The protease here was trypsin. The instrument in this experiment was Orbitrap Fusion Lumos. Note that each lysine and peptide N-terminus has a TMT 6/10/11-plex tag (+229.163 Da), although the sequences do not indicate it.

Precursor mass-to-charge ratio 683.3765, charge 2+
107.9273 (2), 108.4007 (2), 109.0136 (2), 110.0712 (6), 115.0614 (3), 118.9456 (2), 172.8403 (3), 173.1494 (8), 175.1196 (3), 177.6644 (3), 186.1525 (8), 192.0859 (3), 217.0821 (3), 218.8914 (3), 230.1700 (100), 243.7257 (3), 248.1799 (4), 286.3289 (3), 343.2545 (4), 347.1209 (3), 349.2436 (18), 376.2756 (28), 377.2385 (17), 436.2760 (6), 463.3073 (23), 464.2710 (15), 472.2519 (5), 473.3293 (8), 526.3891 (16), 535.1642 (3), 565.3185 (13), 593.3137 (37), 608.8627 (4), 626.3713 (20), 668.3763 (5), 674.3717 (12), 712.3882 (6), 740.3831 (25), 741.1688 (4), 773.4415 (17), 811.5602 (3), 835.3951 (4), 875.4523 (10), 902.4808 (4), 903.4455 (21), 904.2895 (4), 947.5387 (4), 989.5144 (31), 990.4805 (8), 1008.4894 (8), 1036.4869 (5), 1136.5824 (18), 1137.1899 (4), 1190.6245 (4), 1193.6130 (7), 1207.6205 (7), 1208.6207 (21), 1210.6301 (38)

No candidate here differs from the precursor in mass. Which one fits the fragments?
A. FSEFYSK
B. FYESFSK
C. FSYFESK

Result: A, FSEFYSK. Matches (b and y ions) = 12 for A, 6 for B and 8 for C.

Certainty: confident, 99%
Assigned peaks: [(230.1700, "tag ion"), (593.3137, "b3"), (989.5144, "y6"), (376.2756, "y1"), (740.3831, "b4"), (463.3073, "y2"), (903.4455, "b5"), (626.3713, "y3"), (349.2436, "a1"), (773.4415, "y4"), (377.2385, "b1"), (464.2710, "b2"), (565.3185, "a3"), (674.3717, "p-H2O^2"), (875.4523, "a5"), (990.4805, "b6"), (712.3882, "a4"), (436.2760, "a2"), (902.4808, "y5"), (217.0821, "internal SE")]